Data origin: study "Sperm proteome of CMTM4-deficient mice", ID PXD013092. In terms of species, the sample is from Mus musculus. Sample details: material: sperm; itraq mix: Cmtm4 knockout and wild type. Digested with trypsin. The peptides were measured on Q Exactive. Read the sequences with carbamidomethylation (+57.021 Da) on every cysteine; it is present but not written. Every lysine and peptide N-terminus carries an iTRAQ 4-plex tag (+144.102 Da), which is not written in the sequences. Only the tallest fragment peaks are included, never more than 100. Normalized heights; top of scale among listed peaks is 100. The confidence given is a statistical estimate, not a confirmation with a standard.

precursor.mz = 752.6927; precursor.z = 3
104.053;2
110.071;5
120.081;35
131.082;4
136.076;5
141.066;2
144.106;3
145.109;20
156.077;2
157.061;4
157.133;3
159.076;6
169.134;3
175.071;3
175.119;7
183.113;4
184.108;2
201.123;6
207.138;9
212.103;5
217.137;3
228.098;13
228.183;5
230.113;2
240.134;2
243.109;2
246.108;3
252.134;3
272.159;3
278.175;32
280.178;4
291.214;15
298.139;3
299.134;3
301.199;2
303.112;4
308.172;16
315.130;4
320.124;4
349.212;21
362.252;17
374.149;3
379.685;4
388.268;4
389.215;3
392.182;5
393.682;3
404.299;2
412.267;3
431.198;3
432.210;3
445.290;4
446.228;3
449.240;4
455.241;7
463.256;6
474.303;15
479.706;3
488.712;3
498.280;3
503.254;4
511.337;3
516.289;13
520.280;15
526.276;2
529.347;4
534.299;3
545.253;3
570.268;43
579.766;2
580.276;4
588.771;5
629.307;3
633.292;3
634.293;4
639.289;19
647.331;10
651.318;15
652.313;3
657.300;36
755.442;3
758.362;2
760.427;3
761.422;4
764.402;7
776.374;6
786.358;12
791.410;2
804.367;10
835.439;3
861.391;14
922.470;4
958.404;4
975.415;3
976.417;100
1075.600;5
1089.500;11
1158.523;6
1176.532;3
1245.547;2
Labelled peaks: 175.119 -> y1 +R; 861.391 -> y7; 431.198 -> y7++; 976.417 -> y8 +D; 488.712 -> y8++; 1089.500 -> y9 +L; 545.253 -> y9++; 958.404 -> y8-H2O; 479.706 -> y8-H2O++; 104.053 -> immonium M; 120.081 -> immonium F; 145.109 -> tag ion
Rank 1: EM(+15.99)VSFNTVVLDSVQDCPR (35%)
Precursor neutral mass: 2255.056 Da